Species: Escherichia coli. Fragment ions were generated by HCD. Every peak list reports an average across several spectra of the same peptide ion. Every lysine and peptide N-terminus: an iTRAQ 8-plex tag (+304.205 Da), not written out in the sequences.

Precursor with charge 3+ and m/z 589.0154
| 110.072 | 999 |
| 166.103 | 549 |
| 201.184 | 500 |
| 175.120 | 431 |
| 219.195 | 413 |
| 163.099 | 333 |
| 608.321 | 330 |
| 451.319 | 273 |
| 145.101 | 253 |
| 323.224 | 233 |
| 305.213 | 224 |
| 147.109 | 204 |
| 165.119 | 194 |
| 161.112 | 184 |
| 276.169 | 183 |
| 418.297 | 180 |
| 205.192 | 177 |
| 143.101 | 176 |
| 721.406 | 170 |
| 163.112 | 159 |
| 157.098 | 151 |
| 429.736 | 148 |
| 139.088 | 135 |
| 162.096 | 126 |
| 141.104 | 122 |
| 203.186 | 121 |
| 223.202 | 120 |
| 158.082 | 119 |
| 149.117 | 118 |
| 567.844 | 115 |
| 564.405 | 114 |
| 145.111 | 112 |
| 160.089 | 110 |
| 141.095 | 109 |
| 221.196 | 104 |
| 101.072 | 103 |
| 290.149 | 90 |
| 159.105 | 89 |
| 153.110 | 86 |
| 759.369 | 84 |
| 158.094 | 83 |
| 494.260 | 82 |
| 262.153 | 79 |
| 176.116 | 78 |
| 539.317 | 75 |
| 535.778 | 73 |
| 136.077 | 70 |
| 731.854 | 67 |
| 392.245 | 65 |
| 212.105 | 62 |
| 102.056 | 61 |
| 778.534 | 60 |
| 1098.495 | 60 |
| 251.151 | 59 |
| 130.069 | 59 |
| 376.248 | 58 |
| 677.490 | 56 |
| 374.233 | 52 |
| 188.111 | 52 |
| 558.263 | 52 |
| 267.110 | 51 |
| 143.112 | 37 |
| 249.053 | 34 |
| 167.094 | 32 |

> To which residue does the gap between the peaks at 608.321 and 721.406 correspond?
Gap 113.085: leucine or isoleucine (L/I), residue mass 113.084.

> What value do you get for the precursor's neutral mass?
Subtract 1.00728 from the m/z and multiply the result by 3: 1764.024 Da.

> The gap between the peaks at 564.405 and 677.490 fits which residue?
The peaks are 113.085 apart, matching leucine or isoleucine (L/I) with residue mass 113.084.

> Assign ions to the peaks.
451.319: y1 +K, 564.405: y2 +I, 677.490: y3 +I, 778.534: y4 +T, 608.321: b3 +TSD, 721.406: b4 +I, 429.736: b5++ +H, 494.260: b6++ +E, 535.778: b7-H2O++, 102.056: immonium E, 110.072: immonium H, 305.213: tag ion

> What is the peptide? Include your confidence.
TSDIHETIIK 98%

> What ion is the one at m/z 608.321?
The ion b3 gives the peak at m/z 608.321; it corresponds to the first 3 residues (TSD), charge 1+.

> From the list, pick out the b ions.
b3, b4, b5 and b6.

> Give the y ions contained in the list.
y1, y2, y3 and y4.

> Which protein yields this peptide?
Ribonucleoside-diphosphate reductase 1 subunit alpha (nrdA, P00452), residues 55 to 64.